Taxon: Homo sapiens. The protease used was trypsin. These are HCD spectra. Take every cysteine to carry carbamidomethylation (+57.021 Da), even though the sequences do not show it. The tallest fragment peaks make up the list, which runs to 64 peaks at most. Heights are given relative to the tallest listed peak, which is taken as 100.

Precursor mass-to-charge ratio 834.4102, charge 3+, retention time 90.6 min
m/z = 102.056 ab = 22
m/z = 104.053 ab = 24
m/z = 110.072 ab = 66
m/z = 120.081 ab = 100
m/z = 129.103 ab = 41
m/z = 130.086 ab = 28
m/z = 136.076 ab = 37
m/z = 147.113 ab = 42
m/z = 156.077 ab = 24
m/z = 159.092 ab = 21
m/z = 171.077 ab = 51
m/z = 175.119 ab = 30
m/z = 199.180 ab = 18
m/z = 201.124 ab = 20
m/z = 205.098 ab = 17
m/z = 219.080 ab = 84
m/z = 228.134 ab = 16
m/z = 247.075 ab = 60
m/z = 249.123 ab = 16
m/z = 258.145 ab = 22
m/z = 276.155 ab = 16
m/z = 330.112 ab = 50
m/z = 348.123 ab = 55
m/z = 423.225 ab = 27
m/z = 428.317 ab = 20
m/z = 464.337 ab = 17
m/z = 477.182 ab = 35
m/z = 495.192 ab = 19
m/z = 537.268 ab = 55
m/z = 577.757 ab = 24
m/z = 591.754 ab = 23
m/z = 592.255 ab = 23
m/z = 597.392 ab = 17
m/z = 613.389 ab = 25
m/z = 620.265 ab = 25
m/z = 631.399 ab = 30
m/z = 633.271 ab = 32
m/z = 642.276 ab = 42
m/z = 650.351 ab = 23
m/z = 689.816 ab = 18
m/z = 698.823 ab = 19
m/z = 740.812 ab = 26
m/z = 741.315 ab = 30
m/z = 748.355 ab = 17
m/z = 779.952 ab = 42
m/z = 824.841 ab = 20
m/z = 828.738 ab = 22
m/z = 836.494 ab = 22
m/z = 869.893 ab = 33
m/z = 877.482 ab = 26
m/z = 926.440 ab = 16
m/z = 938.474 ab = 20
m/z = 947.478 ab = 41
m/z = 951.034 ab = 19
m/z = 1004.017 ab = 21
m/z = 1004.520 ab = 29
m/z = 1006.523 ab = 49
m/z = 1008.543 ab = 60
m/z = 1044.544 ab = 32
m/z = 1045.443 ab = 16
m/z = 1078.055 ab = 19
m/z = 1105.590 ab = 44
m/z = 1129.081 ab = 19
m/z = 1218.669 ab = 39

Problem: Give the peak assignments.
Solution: immonium F 120.081; a2+ 219.080; immonium H 110.072; b2+ 247.075; y4+ 537.268; b3+ 348.123; b3-H2O+ 330.112; y8+ 1006.523; y9+ 1105.590; b11++ 642.276; y1+ 147.113; y1-H2O+ 129.103; y16++ 947.478; y10+ 1218.669; b4-H2O+ 477.182; b15++ 869.893; b11-H2O++ 633.271; y17++ isotope 1004.520; y1-NH3+ 130.086; y3+ 423.225; y7+ 877.482; immonium M 104.053; y5+ 650.351; b10++ isotope 592.255; b10++ 591.754; precursor-NH3+++ 828.738; immonium E 102.056; y2-H2O+ 258.145; y17++ 1004.017; y16-H2O++ 938.474; b12++ 698.823; b4+ 495.192; b12-H2O++ 689.816; b13++ 748.355; b16++ 926.440; y2+ 276.155; b9+ 1045.443; NL internal 228.134; TF internal 249.123

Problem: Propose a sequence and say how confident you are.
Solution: DMTFIHEGNHTLVENLINFEK - 99%

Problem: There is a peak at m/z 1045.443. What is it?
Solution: The signal at m/z 1045.443 corresponds to b9+, namely the first 9 residues (DMTFIHEGN), charge 1+.

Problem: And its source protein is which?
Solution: Rap guanine nucleotide exchange factor 3 (RAPGEF3, O95398), residues 821 to 841.